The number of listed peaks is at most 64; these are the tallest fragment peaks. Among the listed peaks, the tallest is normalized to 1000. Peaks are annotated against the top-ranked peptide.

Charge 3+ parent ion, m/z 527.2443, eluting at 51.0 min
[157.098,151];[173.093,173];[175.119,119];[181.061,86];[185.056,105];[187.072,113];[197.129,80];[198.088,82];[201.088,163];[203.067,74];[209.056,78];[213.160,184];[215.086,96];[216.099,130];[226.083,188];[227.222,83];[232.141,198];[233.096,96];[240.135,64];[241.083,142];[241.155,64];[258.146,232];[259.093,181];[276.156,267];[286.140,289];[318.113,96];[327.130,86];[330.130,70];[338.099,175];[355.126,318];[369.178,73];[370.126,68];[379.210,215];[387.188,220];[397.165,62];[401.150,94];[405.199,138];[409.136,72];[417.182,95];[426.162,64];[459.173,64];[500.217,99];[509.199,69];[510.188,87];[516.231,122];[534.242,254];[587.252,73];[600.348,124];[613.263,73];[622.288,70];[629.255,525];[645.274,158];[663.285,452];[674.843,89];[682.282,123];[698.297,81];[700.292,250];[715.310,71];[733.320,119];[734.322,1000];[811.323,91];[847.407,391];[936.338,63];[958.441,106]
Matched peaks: 276.156 y2 +EK; 405.199 y3 +E; 534.242 y4 +E; 663.285 y5 +E; 734.322 y6 +A; 847.407 y7 +L; 157.098 b2 +VG; 286.140 b3 +E; 417.182 b4 +M; 733.320 b7 +TSQ; 387.188 y3-H2O; 516.231 y4-H2O; 645.274 y5-H2O; 958.441 y8-NH3; 500.217 b5-H2O; 587.252 b6-H2O; 715.310 b7-H2O; 258.146 a3; 173.093 internal AE-CO; 187.072 internal GE; 198.088 internal SQ-H2O; 201.088 internal AE; 215.086 internal MT-H2O; 216.099 internal SQ; 233.096 internal MT; 241.083 internal EE-H2O; 259.093 internal EE; 318.113 internal GEM; 330.130 internal AEE; 459.173 internal AEEE
Likeliest peptide: VGEMTSQLAEEEEK
Confidence: 99%
Mods: none
Intensity explained: 57%
Bonds covered: 9 of 13
Residues whose order the peaks leave open: V1-G2, T5-Q7, E13-K14

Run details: organism=Danio rerio. Digestion: trypsin. Fragmented using HCD.